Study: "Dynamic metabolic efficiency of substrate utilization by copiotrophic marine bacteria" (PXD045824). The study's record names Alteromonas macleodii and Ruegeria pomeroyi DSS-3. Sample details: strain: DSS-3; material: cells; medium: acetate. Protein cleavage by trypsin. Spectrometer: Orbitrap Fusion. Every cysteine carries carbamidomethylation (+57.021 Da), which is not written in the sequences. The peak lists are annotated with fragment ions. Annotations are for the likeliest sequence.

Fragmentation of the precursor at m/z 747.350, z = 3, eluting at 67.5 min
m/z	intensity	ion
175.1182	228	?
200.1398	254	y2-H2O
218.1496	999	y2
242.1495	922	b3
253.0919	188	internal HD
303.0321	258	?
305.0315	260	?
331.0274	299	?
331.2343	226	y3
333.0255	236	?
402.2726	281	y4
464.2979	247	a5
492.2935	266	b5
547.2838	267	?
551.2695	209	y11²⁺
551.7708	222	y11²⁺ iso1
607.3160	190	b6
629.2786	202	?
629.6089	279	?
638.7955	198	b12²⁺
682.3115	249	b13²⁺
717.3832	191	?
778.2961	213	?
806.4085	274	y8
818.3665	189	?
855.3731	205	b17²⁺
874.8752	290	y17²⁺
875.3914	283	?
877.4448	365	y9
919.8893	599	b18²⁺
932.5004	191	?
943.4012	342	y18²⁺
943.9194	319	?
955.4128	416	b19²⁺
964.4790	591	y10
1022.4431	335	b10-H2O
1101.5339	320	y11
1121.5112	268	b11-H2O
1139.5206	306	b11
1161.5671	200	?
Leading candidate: AGLLHDDCGTVHSASMGEAIAK
How sure: confident
Modifications: only the fixed ones
Chemical formula: C92H150N28O33S2
Calculated mass: 2239.0362 Da
Share of listed intensity explained: 71%
Backbone bonds with an ion: 12 of 21
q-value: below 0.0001
Protein match: Dihydroxy-acid dehydratase (ilvD, Q5LN98)
Residues: 343-364
Organism: Ruegeria pomeroyi
Order taken from the database: A1-L3, D7-V11, S15-G17, A21-K22